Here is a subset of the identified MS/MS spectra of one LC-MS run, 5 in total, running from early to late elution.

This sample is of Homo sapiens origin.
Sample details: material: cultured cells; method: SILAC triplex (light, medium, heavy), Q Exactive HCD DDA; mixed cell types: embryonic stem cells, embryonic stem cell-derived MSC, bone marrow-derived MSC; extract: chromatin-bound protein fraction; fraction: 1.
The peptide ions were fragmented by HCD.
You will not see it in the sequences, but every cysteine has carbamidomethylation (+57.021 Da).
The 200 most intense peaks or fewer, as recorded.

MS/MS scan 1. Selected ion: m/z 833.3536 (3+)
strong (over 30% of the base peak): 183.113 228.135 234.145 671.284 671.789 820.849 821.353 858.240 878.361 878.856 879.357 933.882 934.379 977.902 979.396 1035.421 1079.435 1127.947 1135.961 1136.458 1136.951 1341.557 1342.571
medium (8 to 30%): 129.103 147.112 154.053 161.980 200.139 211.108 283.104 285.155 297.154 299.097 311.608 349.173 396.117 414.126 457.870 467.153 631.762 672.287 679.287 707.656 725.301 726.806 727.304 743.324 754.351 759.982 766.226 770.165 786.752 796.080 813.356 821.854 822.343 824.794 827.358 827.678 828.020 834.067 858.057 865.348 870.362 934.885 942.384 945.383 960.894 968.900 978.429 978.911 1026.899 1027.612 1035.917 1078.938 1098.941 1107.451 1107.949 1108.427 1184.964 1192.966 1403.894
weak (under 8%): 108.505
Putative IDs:
#1 LNGGSDAQDGNQPQHNGESNEDSK (0.99)
Annotation:
147.112 y1
234.145 y2
349.173 y3
679.287 y6
865.348 y8
979.396 y9
1341.557 y12
671.284 y12²⁺
820.849 y15²⁺
878.361 y16²⁺
942.384 y17²⁺
977.902 y18²⁺
1035.421 y19²⁺
1078.938 y20²⁺
1107.451 y21²⁺
1135.961 y22²⁺
1192.966 y23²⁺
228.135 b2
285.155 b3
743.324 b8
129.103 y1-H2O
726.806 y13-NH3²⁺
933.882 y17-NH3²⁺
968.900 y18-H2O²⁺
1026.899 y19-NH3²⁺
1098.941 y21-NH3²⁺
211.108 b2-NH3
945.383 b19-NH3²⁺
200.139 a2
827.358 p-H2O³⁺
827.678 p-NH3³⁺
671.789 y12²⁺ isotope
672.287 y12²⁺ 2nd isotope
727.304 y13-NH3²⁺ isotope
821.353 y15²⁺ isotope
821.854 y15²⁺ 2nd isotope
828.020 p-NH3³⁺ isotope
878.856 y16²⁺ isotope
879.357 y16²⁺ 2nd isotope
934.379 y17-NH3²⁺ isotope
934.885 y17-NH3²⁺ 2nd isotope
1035.917 y19²⁺ isotope
1079.435 y20²⁺ isotope
1107.949 y21²⁺ isotope
1136.458 y22²⁺ isotope
1136.951 y22²⁺ 2nd isotope
1342.571 y12 isotope

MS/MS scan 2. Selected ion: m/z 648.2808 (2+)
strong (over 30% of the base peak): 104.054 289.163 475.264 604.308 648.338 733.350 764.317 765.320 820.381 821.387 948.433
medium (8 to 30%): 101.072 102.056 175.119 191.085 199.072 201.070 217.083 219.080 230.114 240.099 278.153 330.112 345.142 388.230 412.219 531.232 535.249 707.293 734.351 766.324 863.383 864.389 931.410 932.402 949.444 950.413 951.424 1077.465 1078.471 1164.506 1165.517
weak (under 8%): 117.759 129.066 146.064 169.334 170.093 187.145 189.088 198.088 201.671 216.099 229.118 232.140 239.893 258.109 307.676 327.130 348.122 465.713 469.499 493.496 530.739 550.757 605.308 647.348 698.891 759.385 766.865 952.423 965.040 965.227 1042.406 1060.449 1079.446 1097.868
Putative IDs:
#1 MSEQSEESVGGR (0.99)
Annotation:
175.119 y1
232.140 y2
289.163 y3
388.230 y4
475.264 y5
604.308 y6
733.350 y7
820.381 y8
948.433 y9
1077.465 y10
1164.506 y11
219.080 b2
348.122 b3
931.410 y9-NH3
465.713 y9-H2O²⁺
1060.449 y10-NH3
530.739 y10-NH3²⁺
201.070 b2-H2O
330.112 b3-H2O
191.085 a2
189.088 internal-SE-CO
198.088 internal-QS-H2O
199.072 internal-SE-H2O
216.099 internal-QS
217.083 internal-SE
230.114 internal-EQ-CO
240.099 internal-EQ-H2O
258.109 internal-EQ
327.130 internal-SEQ-H2O
345.142 internal-SEQ
101.072 imm(Q)
102.056 imm(E)
104.054 imm(M)
605.308 y6 isotope
734.351 y7 isotope
821.387 y8 isotope
949.444 y9 isotope
1165.517 y11 isotope

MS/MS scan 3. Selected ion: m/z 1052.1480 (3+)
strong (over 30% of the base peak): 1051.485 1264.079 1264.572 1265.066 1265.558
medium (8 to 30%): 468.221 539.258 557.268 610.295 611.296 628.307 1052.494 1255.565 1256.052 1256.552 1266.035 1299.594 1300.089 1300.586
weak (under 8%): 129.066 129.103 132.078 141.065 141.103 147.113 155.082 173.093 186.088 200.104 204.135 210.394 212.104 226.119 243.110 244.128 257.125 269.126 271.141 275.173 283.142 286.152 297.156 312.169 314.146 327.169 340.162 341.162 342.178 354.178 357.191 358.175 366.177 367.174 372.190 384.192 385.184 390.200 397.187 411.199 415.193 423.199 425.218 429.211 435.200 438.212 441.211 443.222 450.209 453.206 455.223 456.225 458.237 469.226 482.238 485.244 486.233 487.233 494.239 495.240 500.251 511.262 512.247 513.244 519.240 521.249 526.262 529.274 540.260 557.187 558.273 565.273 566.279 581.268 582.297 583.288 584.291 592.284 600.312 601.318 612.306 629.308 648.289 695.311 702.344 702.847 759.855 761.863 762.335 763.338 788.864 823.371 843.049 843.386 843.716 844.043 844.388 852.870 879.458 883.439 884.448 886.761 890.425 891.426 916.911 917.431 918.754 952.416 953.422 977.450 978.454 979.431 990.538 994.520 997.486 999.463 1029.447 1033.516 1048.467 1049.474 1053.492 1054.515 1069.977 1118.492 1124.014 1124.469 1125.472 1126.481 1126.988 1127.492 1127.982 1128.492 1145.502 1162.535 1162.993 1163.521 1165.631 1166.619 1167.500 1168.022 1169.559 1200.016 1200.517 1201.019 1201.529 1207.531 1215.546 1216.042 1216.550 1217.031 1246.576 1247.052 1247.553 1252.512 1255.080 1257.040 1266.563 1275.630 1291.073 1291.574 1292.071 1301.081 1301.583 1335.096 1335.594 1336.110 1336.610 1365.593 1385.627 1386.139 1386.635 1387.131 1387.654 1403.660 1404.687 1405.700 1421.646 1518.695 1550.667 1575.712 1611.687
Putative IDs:
#1 AGAGGATAAPPSGNQNGAEGDQINASKNEEDAGK (0.99)
Annotation:
147.113 y1
204.135 y2
275.173 y3
390.200 y4
519.240 y5
648.289 y6
762.335 y7
890.425 y8
977.450 y9
1162.535 y11
1275.630 y12
1403.660 y13
702.344 y13²⁺
1518.695 y14
759.855 y14²⁺
1575.712 y15
916.911 y18²⁺
1215.546 y24²⁺
1264.079 y25²⁺
1299.594 y26²⁺
1335.096 y27²⁺
1385.627 y28²⁺
129.066 b2
200.104 b3
257.125 b4
314.146 b5
385.184 b6
486.233 b7
557.268 b8
628.307 b9
129.103 y1-H2O
372.190 y4-H2O
1145.502 y11-NH3
1386.635 y13-NH3
1029.447 y20-NH3²⁺
1255.080 y25-H2O²⁺
1255.565 y25-NH3²⁺
1291.073 y26-NH3²⁺
367.174 b6-H2O
468.221 b7-H2O
539.258 b8-H2O
610.295 b9-H2O
286.152 a5
357.191 a6
458.237 a7
529.274 a8
600.312 a9
155.082 internal-AT-H2O
173.093 internal-AT
186.088 internal-NA
226.119 internal-ATA-H2O
243.110 internal-NQ
244.128 internal-ATA
581.268 internal-PPSGNQ
469.226 b7-H2O isotope
487.233 b7 isotope
540.260 b8-H2O isotope
558.273 b8 isotope
601.318 a9 isotope
611.296 b9-H2O isotope
629.308 b9 isotope
702.847 y13²⁺ isotope
763.338 y7 isotope
891.426 y8 isotope
978.454 y9 isotope
1216.042 y24²⁺ isotope
1216.550 y24²⁺ 2nd isotope
1264.572 y25²⁺ isotope
1265.066 y25²⁺ 2nd isotope
1265.558 y25²⁺ 3rd isotope
1291.574 y26-NH3²⁺ isotope
1292.071 y26-NH3²⁺ 2nd isotope
1300.089 y26²⁺ isotope
1300.586 y26²⁺ 2nd isotope
1301.081 y26²⁺ 3rd isotope
1335.594 y27²⁺ isotope
1386.139 y28²⁺ isotope

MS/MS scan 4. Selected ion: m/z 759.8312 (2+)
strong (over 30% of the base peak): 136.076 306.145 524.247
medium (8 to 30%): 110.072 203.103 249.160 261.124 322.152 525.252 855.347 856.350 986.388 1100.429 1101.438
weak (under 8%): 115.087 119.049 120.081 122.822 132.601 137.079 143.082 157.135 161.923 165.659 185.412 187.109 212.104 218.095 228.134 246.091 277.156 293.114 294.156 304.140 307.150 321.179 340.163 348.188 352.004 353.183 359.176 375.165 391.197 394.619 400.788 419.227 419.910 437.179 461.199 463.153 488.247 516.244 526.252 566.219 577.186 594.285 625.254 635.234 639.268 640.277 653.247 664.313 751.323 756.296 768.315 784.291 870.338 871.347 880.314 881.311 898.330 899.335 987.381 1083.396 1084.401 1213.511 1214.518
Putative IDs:
#1 AAYLNMSEDPSHPS (0.99)
Annotation:
203.103 y2
340.163 y3
524.247 y5
639.268 y6
768.315 y7
855.347 y8
986.388 y9
1100.429 y10
1213.511 y11
143.082 b2
306.145 b3
419.227 b4
664.313 b6
322.152 y3-H2O
1083.396 y10-NH3
516.244 b5-NH3
115.087 a2
751.323 p-NH3²⁺
218.095 internal-NM-CO
228.134 internal-LN
246.091 internal-NM
249.160 internal-YL-CO
277.156 internal-YL
359.176 internal-LNM
391.197 internal-YLN
437.179 internal-DPSH
110.072 imm(H)
136.076 imm(Y)
137.079 imm(Y) isotope
307.150 b3 isotope
525.252 y5 isotope
526.252 y5 2nd isotope
640.277 y6 isotope
856.350 y8 isotope
1084.401 y10-NH3 isotope
1101.438 y10 isotope
1214.518 y11 isotope

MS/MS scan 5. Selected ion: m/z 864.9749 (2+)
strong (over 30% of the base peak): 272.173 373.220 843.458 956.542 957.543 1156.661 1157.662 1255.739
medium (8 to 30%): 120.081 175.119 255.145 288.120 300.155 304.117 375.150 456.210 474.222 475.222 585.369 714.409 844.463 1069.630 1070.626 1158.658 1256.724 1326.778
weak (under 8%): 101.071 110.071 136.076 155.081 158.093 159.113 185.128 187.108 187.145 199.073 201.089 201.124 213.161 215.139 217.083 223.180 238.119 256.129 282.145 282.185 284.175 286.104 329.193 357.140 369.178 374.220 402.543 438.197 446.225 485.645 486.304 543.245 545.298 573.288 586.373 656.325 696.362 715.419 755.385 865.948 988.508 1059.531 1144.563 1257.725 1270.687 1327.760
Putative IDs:
#1 VSSEAVSLLEEVITPR (0.99)
Annotation:
175.119 y1
272.173 y2
373.220 y3
486.304 y4
585.369 y5
714.409 y6
843.458 y7
956.542 y8
1069.630 y9
1156.661 y10
1255.739 y11
1326.778 y12
187.108 b2
474.222 b5
573.288 b6
1144.563 b11
158.093 y1-NH3
255.145 y2-NH3
256.129 b3-H2O
456.210 b5-H2O
755.385 b8-H2O
159.113 a2
446.225 a5
545.298 a6
187.145 internal-IT-CO
199.073 internal-SE-H2O
201.089 internal-EA
201.124 internal-SL
213.161 internal-VI
215.139 internal-IT
217.083 internal-SE
282.145 internal-EAV-H2O
288.120 internal-SEA
300.155 internal-EAV
375.150 internal-SSEA
475.222 b5 isotope
586.373 y5 isotope
715.419 y6 isotope
844.463 y7 isotope
957.543 y8 isotope
1070.626 y9 isotope
1157.662 y10 isotope
1158.658 y10 2nd isotope